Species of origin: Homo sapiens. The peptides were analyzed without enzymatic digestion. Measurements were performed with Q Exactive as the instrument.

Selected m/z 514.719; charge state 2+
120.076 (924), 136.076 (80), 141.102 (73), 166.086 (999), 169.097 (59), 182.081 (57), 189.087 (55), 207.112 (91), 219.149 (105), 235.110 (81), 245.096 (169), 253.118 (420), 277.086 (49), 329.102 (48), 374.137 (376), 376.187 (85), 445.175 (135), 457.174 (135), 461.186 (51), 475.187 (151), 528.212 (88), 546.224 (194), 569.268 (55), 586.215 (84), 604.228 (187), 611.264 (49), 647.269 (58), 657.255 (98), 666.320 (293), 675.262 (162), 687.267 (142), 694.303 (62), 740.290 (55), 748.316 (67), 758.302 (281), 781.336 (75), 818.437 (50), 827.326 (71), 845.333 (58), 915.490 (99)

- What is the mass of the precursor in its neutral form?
  That works out to 1027.423 Da: (m/z − 1.00728) × 2.

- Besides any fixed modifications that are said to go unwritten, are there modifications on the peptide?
  Yes, the peptide bears oxidation on M3.

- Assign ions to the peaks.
  y1 (166.09); y2 (253.12); b2 (169.10); b4 (445.18); b5 (546.22); b6 (675.26); y2-H2O (235.11); b5-H2O (528.21); b6-CH4SO (611.26); b6-H2O (657.26); b7-H2O (758.30); b8-H2O (845.33); a2 (141.10); a6 (647.27); int(TS) (189.09); int(PM(ox)) (245.10); int(M(ox)E) (277.09); int(PM(ox)E) (374.14); int(ETET) (461.19); int(PM(ox)ET) (475.19); int(PM(ox)ETE) (604.23)

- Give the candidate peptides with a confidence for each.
  APM(ox)ETETSF
Estimated confidence: 99%
Lower-ranked matches: nothing close